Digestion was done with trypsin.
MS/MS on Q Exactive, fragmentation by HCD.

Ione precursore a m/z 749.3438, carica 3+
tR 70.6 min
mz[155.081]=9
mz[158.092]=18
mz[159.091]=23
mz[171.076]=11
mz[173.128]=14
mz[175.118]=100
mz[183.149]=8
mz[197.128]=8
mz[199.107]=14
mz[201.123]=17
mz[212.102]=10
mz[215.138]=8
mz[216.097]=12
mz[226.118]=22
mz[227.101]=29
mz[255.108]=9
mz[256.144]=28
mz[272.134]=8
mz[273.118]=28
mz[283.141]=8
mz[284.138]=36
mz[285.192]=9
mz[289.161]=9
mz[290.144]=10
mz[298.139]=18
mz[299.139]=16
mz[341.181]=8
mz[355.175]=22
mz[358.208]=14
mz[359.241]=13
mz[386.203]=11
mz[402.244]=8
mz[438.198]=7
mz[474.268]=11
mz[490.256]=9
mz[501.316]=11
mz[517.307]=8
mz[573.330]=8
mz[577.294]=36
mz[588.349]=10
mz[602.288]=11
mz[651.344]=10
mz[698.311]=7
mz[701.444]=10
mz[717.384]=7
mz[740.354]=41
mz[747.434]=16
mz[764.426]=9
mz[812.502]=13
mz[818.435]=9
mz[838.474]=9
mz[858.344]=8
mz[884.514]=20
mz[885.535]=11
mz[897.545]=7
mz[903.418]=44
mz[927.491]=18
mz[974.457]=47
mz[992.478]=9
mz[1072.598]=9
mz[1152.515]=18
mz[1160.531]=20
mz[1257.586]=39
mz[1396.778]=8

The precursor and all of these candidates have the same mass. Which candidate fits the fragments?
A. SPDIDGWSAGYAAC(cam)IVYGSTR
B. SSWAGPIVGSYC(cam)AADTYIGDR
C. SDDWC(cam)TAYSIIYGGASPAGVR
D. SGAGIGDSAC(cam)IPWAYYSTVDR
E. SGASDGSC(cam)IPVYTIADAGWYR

D - SGAGIGDSAC(cam)IPWAYYSTVDR. The b and y ion matches total 1 for A, 2 for B, 3 for C, 12 for D and 2 for E.

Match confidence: 99%
Peak annotations: 158.092 [y(1)-NH3]; 159.091 [W immonium]; 173.128 [internal TV-CO]; 175.118 [y(1)]; 201.123 [internal TV]; 216.097 [b(3)]; 255.108 [b(4)-H2O]; 256.144 [internal PW-CO]; 272.134 [y(2)-H2O]; 273.118 [b(4)]; 284.138 [internal PW]; 290.144 [y(2)]; 355.175 [internal PWA]; 358.208 [a(5)]; 386.203 [b(5)]; 490.256 [y(4)]; 577.294 [y(5)]; 698.311 [b(9)-H2O]; 740.354 [y(6)]; 858.344 [b(10)-H2O]; 903.418 [y(7)]; 974.457 [y(8)]; 1160.531 [y(9)]; 1257.586 [y(10)]